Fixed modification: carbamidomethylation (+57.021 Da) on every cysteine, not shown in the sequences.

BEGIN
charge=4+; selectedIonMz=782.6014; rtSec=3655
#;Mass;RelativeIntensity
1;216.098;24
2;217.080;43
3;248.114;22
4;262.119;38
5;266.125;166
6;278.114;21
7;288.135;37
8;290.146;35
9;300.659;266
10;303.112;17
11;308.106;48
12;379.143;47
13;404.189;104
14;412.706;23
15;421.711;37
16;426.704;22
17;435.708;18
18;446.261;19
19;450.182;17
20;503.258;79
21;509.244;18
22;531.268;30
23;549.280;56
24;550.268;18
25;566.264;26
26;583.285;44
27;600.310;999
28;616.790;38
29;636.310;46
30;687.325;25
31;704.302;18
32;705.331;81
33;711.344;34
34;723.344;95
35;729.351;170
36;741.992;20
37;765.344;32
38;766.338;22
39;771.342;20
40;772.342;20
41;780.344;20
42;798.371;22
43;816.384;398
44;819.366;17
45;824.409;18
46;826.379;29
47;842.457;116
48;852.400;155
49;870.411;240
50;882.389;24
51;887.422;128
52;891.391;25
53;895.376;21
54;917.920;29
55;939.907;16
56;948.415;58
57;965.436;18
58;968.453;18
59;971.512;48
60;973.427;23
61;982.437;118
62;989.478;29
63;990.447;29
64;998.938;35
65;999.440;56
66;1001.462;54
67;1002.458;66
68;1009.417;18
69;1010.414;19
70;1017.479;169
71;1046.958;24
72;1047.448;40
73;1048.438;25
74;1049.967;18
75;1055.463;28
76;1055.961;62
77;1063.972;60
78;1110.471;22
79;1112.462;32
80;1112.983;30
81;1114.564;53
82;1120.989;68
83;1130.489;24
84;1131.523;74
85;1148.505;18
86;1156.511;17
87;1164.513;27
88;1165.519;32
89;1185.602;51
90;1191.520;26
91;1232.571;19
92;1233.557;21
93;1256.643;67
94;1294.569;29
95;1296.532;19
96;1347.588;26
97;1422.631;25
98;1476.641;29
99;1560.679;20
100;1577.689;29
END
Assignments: 290.146 = y2 +DR; 404.189 = y3 +N; 503.258 = y4 +V; 600.310 = y5 +P; 300.659 = y5++; 729.351 = y6 +E; 816.384 = y7 +S; 887.422 = y8 +A; 1001.462 = y9 +N; 826.379 = y14++; 948.415 = y16++ +DE; 998.938 = y17++ +T; 1055.961 = y18++ +N; 266.125 = b3 +AGH; 549.280 = b6 +PSV; 636.310 = b7 +S; 723.344 = b8 +S; 870.411 = b9 +F; 435.708 = b9++; 1017.479 = b10 +F; 509.244 = b10++; 1131.523 = b11 +N; 566.264 = b11++; 1232.571 = b12 +T; 616.790 = b12++; 1347.588 = b13 +D; 1476.641 = b14 +E; 1577.689 = b15 +T; 917.920 = b17++ +KE; 982.437 = b18++ +E; 1063.972 = b19++ +Y; 1120.989 = b20++ +N; 1156.511 = b21++ +A; 771.342 = b21+++; 583.285 = y5-NH3; 711.344 = y6-H2O; 798.371 = y7-H2O; 882.389 = y15-NH3++; 939.907 = y16-NH3++; 1046.958 = y18-H2O++; 1047.448 = y18-NH3++; 248.114 = b3-H2O; 531.268 = b6-H2O; 705.331 = b8-H2O; 852.400 = b9-H2O; 426.704 = b9-H2O++; 780.344 = b15-H2O++; 973.427 = b18-H2O++; 1055.463 = b19-NH3++; 1191.520 = b22-NH3++; 989.478 = a10; 216.098 = int(NT); 217.080 = int(TD); 262.119 = int(FN); 278.114 = int(YN); 999.440 = y17++ iso1; 1002.458 = y9 iso1
Suggested sequence: AGHPSVSSFFNTDETKEEYNASEPVNDR
Conf.: 0.99
Elemental formula: C133H195N37O51 | Calculated mass: 3126.3803 Da | Mass error: -1.2 ppm | Backbone bonds with an ion: 21 of 27 | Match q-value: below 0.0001 | Residues whose order the peaks leave open: A1-H3, P4-V6, K16-E17, D27-R28

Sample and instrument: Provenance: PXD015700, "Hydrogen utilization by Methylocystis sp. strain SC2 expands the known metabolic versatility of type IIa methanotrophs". Species: Methylocystis hydrogenophila. Conditions of this sample: strain: SC2; material: cells. The digesting enzyme was trypsin. Data were collected on Q Exactive.